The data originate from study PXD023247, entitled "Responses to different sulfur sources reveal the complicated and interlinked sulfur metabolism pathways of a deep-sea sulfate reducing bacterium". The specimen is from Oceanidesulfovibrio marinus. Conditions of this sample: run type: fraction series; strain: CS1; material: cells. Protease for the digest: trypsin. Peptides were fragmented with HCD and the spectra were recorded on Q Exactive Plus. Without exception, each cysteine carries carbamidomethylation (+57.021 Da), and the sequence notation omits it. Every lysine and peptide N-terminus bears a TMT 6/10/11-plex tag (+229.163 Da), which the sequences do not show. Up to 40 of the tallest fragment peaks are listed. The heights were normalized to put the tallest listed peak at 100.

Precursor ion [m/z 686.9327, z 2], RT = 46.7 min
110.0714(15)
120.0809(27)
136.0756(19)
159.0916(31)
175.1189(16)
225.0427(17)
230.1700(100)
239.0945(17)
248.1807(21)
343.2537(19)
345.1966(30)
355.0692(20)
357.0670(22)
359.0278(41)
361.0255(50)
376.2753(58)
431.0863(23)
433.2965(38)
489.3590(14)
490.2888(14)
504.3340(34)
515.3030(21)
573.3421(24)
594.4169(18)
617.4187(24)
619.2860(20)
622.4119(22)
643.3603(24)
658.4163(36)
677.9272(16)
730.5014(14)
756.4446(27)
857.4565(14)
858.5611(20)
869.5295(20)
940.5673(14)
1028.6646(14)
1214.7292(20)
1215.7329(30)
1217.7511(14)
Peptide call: DGLGALLAGK
Confidence: very strong, 99%
Modified residues: only the fixed ones; Molecular formula: C56[13C]8H111N13[15N]2O17; Intensity explained: 45%; Bonds covered: 7 of 9; Species: Oceanidesulfovibrio marinus; Measured neutral mass: 1371.851 Da; Residues whose order the peaks leave open: G2-L3, G4-A5
Peak annotations:
376.28,y1+
433.30,y2+
504.33,y3+
617.42,y4+
730.50,y5+
858.56,y7+
1028.66,y9+
345.20,b1+
515.30,b3+
643.36,b5+
756.44,b6+
869.53,b7+
940.57,b8+
677.93,parent-H2O++
230.17,cleaved tag